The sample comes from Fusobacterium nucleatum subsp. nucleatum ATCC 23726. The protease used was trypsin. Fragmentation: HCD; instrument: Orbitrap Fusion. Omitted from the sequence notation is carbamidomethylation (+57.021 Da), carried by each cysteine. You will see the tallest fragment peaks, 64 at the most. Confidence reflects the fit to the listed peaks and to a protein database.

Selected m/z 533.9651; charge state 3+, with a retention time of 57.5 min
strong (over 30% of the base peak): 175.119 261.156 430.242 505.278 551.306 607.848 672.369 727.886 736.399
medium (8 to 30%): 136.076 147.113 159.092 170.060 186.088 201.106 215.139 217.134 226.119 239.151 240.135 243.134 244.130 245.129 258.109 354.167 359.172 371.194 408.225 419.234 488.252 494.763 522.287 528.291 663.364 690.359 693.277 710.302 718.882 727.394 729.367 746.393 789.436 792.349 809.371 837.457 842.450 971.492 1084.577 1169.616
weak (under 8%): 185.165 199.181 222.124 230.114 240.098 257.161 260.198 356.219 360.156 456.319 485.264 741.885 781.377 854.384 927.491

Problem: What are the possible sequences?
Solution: KQEILEISNVRDR
Chance of being right: 99%

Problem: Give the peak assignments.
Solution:
175.119 → y1
215.139 → int(EI-CO)
230.114 → int(QE-CO)
239.151 → b2-H2O
240.098 → int(QE-H2O)
240.135 → b2-NH3
243.134 → int(EI)
257.161 → b2
258.109 → int(QE)
356.219 → int(EIL)
371.194 → int(QEI)
430.242 → y7++
485.264 → int(EILE)
494.763 → y8++
528.291 → b9++
551.306 → y9++
607.848 → y10++
663.364 → y11-H2O++
672.369 → y11++
727.394 → y12-H2O++
727.886 → y12-NH3++
729.367 → y6-NH3
736.399 → y12++
746.393 → y6
842.450 → y7-NH3
971.492 → y8-NH3
1084.577 → y9-NH3

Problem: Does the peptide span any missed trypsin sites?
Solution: 2, on the C-terminal side of K1 and R11.

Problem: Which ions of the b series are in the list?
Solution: b2 and b9.

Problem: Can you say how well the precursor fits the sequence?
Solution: Error in ppm: -0.3 (calculated m/z 533.9653).